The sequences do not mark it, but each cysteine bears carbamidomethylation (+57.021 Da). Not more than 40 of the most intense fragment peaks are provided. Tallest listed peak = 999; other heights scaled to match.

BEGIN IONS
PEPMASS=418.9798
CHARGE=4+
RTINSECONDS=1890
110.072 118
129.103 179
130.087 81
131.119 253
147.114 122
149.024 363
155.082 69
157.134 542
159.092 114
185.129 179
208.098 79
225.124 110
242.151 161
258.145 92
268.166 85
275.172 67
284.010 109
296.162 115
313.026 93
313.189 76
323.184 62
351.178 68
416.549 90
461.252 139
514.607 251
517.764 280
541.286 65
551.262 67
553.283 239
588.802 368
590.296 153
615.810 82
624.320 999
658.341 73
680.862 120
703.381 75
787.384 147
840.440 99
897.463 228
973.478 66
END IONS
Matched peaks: 110.072 = immonium H, 129.103 = y_1-H2O, 130.087 = y_1-NH3, 147.114 = y_1, 157.134 = int(AI-CO), 159.092 = immonium W, 185.129 = int(AI), 225.124 = b_2-NH3, 242.151 = b_2, 258.145 = y_2-NH3, 275.172 = y_2, 296.162 = b_3-NH3, 313.189 = b_3, 351.178 = int(AAAH), 416.549 = y_11+++, 461.252 = y_3, 517.764 = y_8++, 553.283 = y_9++, 588.802 = y_10++, 590.296 = y_4, 615.810 = y_11-NH3++, 624.320 = y_11++, 680.862 = y_12++, 703.381 = y_5, 840.440 = y_6, 897.463 = y_7
ID: LQAIAAAHGHLEWQK
Match confidence: secure, 99%
PTMs: none
Bonds covered: 13 of 14
Protein's organism: Homo sapiens
Neutral mass: 1671.890 Da

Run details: The biological material was derived from Homo sapiens. Proteolysis was carried out with trypsin. How were the ions fragmented? By HCD.